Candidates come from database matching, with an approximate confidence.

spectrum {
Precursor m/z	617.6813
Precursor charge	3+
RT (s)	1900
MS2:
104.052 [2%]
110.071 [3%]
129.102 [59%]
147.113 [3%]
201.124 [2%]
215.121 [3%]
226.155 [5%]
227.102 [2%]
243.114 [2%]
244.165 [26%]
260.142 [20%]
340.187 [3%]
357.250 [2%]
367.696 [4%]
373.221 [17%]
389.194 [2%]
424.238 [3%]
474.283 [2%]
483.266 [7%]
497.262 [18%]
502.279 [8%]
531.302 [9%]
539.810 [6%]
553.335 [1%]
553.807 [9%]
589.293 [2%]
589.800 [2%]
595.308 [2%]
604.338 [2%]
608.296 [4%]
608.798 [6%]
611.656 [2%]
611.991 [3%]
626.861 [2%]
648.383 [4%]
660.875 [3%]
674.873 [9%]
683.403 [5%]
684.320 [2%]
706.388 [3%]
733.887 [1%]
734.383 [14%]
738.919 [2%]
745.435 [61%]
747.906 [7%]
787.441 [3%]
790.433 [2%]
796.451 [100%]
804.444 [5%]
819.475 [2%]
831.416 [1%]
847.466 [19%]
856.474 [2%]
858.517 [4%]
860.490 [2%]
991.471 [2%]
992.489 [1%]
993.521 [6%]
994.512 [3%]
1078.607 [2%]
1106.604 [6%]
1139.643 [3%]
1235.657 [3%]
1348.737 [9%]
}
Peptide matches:
1. MKPELLSGHIPPGHIPK (confident, 99%)
Chemical formula: C85H139N23O21S | Precursor error: -0.9 ppm | Matched intensity: 76% | Precursor neutral mass: 1850.022 Da
Ion assignments:
m/z 147.113: y1
m/z 244.165: y2
m/z 357.250: y3
m/z 648.383: y6
m/z 745.435: y7
m/z 373.221: y7²⁺
m/z 858.517: y8
m/z 1139.643: y11
m/z 626.861: y12²⁺
m/z 683.403: y13²⁺
m/z 796.451: y15²⁺
m/z 531.302: y15³⁺
m/z 860.490: y16²⁺
m/z 260.142: b2
m/z 993.521: b9
m/z 497.262: b9²⁺
m/z 1106.604: b10
m/z 553.807: b10²⁺
m/z 747.906: b14²⁺
m/z 804.444: b15²⁺
m/z 129.102: y1-H2O
m/z 226.155: y2-H2O
m/z 738.919: y14-H2O²⁺
m/z 787.441: y15-H2O²⁺
m/z 243.114: b2-NH3
m/z 1078.607: a10
m/z 201.124: int LS
m/z 227.102: int PE
m/z 340.187: int PEL
m/z 389.194: int PPGH
m/z 502.279: int PPGHI
m/z 104.052: immonium M
m/z 110.071: immonium H

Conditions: The sample: run type: standard. Precursors were fragmented using HCD. Origin: chemical peptide synthesis.